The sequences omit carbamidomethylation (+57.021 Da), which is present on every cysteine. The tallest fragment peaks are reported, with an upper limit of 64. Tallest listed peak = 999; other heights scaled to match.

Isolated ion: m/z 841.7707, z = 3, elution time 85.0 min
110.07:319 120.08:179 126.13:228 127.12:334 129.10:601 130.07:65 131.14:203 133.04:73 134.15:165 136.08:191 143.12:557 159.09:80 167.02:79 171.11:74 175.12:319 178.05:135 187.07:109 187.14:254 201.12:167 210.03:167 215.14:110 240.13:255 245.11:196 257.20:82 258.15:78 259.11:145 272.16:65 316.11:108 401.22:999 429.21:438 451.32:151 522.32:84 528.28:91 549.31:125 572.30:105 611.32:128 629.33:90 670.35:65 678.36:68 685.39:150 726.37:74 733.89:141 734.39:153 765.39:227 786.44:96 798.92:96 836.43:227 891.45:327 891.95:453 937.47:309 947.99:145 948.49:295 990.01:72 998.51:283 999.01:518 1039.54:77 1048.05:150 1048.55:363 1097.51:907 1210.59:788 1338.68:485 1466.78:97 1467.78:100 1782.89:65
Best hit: [-17.0265]-QFGIVTIGEEKKICTASENFLR
Assignment confidence: very strong, 99%
Modifications: cyclisation to pyroglutamate on the N-terminus
Calculated mass: 2522.2839 Da
Precursor error: +2.5 ppm
Backbone bonds with an ion: 15 of 21
From protein: Neuronal membrane glycoprotein M6-a (Gpm6a, P35802)
Position in protein: 179-200
Stretches of unproven order: Q1-F2, G3-I4, G8-E10, N19-L21
Annotated peaks:
m/z 175.12: y1
m/z 549.31: y4
m/z 678.36: y5
m/z 765.39: y6
m/z 836.43: y7
m/z 937.47: y8
m/z 1097.51: y9
m/z 1210.59: y10
m/z 1338.68: y11
m/z 1466.78: y12
m/z 733.89: y12²⁺
m/z 891.45: y15²⁺
m/z 947.99: y16²⁺
m/z 998.51: y17²⁺
m/z 1048.05: y18²⁺
m/z 259.11: b2
m/z 429.21: b4
m/z 528.28: b5
m/z 629.33: b6
m/z 990.01: y17-NH3²⁺
m/z 611.32: b6-H2O
m/z 401.22: a4
m/z 143.12: int GI-CO
m/z 171.11: int GI
m/z 187.07: int GE
m/z 187.14: int TI-CO
m/z 201.12: int VT
m/z 215.14: int TI
m/z 240.13: int EK-H2O
m/z 257.20: int KK
m/z 258.15: int EK
m/z 272.16: int TIG
m/z 316.11: int GEE
m/z 120.08: imm(F)
m/z 133.04: imm(C(cam))
m/z 734.39: y12²⁺ isotope
m/z 891.95: y15²⁺ isotope
m/z 948.49: y16²⁺ isotope
m/z 999.01: y17²⁺ isotope
m/z 1048.55: y18²⁺ isotope
m/z 1467.78: y12 isotope

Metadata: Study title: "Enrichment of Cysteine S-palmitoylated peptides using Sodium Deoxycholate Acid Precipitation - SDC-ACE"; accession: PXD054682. Species in the dataset: Acyrthosiphon pisum and Mus musculus. Experimental condition: material: tissue membrane protein fraction (pooled TMT mix of six tissues); tmt channels: kidney, heart, brain, liver, brown adipose tissue, white adipose tissue (2 replicates each), tissue mixture; extract: SDC-ACE enriched de-palmitoylated peptides; method: TMTpro labelling, high pH RP fractionation, Orbitrap Exploris 480, HCD; fraction: high pH fraction 01. The sample was digested using trypsin. Fragmentation type: HCD.